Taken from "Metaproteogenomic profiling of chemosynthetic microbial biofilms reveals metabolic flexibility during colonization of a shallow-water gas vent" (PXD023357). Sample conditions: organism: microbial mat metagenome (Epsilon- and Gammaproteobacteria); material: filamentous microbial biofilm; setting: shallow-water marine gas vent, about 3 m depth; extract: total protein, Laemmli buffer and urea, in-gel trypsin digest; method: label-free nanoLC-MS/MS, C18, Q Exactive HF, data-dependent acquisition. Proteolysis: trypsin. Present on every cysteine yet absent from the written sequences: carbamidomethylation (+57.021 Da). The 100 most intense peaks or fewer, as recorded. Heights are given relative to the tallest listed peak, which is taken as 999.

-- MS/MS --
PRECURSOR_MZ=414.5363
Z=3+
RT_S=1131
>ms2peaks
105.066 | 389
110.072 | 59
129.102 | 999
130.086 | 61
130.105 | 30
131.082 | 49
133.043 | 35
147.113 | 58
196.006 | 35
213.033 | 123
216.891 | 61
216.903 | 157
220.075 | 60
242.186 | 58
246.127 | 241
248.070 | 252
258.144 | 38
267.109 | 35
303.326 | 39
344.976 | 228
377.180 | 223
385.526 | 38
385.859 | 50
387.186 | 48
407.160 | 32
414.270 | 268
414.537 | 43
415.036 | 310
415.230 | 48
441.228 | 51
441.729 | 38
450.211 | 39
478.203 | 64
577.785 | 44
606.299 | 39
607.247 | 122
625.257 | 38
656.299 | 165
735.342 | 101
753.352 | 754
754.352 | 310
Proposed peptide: SCIKPGGHEEK (confidence 99%)
Molecular formula: C51H84N16O18S
Error: +0.0 ppm
Matched intensity: 62%
Bond coverage: 6 of 10
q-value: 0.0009
Neutral mass: 1240.587 Da
Explained peaks: 110.072: imm(H); 129.102: y1-H2O; 130.086: y1-NH3; 130.105: y1-H2O isotope; 133.043: imm(C(cam)); 147.113: y1; 220.075: a2; 248.070: b2; 258.144: y2-H2O; 377.180: y7++; 385.526: y10+++; 385.859: y10+++ isotope; 387.186: y3-H2O; 414.537: precursor+++; 441.228: y8++; 441.729: y8++ isotope; 478.203: internal-PGGHE; 577.785: y10++; 607.247: internal-PGGHEE; 656.299: y6; 735.342: y7-H2O; 753.352: y7; 754.352: y7 isotope